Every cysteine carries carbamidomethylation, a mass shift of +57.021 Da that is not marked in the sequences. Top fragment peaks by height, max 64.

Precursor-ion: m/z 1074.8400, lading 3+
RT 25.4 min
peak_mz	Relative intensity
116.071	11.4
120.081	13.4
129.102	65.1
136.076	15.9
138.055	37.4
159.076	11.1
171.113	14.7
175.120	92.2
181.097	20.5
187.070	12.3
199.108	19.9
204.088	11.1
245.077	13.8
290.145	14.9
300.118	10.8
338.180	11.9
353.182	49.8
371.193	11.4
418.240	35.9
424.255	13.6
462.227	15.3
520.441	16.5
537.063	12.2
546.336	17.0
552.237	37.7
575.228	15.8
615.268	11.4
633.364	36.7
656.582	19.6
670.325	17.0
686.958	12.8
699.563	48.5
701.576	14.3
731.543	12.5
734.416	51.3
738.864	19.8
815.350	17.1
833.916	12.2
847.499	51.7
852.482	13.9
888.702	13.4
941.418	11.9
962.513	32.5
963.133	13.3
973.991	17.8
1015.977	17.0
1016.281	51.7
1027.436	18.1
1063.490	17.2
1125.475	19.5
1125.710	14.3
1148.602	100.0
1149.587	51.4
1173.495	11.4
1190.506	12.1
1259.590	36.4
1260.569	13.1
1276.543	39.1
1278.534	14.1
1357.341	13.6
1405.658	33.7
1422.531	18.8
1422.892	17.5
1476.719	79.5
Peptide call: TTDEGAKNNEESPTATVAEQGEDITSKKDR with an M+1 precursor, 0.85; anything else, 0.15
Theoretical neutral mass: 3220.4968 Da
Intensity explained: 40%
Source protein: Peptidyl-prolyl cis-trans isomerase FKBP5 (FKBP5, Q13451)
Residues: 2-31
Observed mass: 3221.498 Da (M+1 peak)
Stretches of unproven order: T1-A6, K7-S12, P13-V17, A18-Q20, G21-E22
Assigned peaks: 1148.602 [y10], 175.120 [y1], 1476.719 [y13], 847.499 [y7], 734.416 [y6], 1276.543 [b12], 633.364 [y5], 418.240 [y3], 962.513 [y8], 738.864 [y13++], 815.350 [b16-NH3++], 546.336 [y4], 575.228 [b6], 290.145 [y2], 424.255 [y7++], 371.193 [PTAT internal], 300.118 [b3-H2O]

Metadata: Organism of origin: Homo sapiens. The sample: material: peripheral blood mononuclear cells; treatment: inflammatory stimulation plus dexamethasone; extract: nuclear proteins; method: Q Exactive LC-MS/MS. Cleavage enzyme: trypsin. Fragmentation: HCD.